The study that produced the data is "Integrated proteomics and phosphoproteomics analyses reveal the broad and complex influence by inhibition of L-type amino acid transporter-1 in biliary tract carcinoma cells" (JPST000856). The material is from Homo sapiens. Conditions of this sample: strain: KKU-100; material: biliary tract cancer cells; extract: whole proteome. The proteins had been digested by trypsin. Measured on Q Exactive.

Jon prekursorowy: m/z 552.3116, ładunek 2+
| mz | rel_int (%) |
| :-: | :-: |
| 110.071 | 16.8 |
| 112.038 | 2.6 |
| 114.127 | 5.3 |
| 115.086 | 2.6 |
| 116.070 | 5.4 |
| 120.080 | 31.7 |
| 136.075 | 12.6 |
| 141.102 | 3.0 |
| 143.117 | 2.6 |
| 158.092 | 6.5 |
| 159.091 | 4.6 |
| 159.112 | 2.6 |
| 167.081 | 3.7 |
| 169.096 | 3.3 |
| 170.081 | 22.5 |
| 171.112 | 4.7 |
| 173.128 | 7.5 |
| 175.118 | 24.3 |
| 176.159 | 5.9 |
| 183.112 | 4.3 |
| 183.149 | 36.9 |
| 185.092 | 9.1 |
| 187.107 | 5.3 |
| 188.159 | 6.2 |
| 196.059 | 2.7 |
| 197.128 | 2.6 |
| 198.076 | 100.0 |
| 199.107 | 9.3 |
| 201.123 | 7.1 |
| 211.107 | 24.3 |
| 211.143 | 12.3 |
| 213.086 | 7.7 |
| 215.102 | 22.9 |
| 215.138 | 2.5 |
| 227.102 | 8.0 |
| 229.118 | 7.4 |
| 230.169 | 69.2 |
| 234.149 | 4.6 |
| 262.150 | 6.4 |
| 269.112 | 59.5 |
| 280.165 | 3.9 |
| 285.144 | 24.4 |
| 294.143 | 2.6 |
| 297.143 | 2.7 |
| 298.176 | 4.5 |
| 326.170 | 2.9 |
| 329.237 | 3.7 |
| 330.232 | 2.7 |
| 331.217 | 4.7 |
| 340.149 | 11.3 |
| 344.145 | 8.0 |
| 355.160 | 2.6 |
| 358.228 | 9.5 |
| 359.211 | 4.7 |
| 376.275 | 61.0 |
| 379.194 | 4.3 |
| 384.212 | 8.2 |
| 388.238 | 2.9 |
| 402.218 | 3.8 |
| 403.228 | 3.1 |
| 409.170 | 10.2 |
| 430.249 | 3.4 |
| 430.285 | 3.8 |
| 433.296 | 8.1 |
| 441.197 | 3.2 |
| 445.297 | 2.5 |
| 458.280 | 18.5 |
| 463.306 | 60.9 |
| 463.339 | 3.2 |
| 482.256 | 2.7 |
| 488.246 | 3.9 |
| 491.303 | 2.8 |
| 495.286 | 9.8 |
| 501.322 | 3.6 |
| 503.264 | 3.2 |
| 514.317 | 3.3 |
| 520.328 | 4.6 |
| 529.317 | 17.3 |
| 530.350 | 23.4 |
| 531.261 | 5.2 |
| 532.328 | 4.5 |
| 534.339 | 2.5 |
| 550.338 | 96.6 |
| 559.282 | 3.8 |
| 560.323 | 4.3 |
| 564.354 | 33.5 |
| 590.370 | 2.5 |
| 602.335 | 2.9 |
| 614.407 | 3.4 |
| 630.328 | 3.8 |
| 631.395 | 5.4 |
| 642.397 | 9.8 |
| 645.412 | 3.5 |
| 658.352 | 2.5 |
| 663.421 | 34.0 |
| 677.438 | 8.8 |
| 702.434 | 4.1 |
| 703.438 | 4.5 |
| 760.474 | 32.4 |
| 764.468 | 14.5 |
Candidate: (ac)-SVDPLSSK(tmt) (confident, 99%)
PTMs: acetylation on the N-terminus and a TMT 6/10/11-plex tag on K8 | Formula: C45[13C]4H83N10[15N]O17 | Calculated monoisotopic mass: 1102.6073 Da | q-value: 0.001 | Protein match: Transcription factor MafF (MAFF, Q9ULX9) | Residues: 2-9 | Organism: Homo sapiens | Observed mass: 1102.609 Da
Peak assignments:
- 550.338: y3
- 230.169: cleaved tag
- 376.275: y1
- 463.306: y2
- 663.421: y4
- 760.474: y5
- 211.107: b2-H2O
- 344.145: b3
- 229.118: b2
- 201.123: a2
- 532.328: y3-H2O
- 298.176: int. PLS
- 280.165: int. PLS-H2O
- 645.412: y4-H2O
- 441.197: b4
- 326.170: int. DPL
- 445.297: y2-H2O